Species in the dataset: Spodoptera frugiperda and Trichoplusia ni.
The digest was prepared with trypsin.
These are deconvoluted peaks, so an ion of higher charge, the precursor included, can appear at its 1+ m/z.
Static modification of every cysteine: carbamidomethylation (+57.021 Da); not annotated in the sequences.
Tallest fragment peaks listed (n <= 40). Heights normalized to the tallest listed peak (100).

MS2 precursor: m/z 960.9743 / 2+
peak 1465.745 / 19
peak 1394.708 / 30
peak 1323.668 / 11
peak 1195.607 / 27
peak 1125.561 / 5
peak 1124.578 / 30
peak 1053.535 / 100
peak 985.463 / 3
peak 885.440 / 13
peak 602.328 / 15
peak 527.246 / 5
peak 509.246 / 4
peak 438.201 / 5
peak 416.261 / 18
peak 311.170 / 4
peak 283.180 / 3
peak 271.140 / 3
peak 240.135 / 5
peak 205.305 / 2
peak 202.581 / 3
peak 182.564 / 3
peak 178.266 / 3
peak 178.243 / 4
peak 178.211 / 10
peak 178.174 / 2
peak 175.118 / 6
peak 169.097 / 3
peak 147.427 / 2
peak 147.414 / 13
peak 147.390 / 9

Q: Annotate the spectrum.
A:
y11	1053.535
y12	1124.578
y15	1394.708
y13	1195.607
y16	1465.745
y4	416.261
y6	602.328
y9	885.440
y14	1323.668
y1	175.118
b5-H2O	438.201
internal PAA	240.135
b6	527.246
internal PAAA	311.170
internal AAQ	271.140
internal PA	169.097

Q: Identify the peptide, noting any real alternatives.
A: ESPAAAAQAAPAPADADGALR
Estimated confidence: 99%

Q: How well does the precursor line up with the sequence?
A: Computed m/z 960.9741, giving +0.2 ppm error.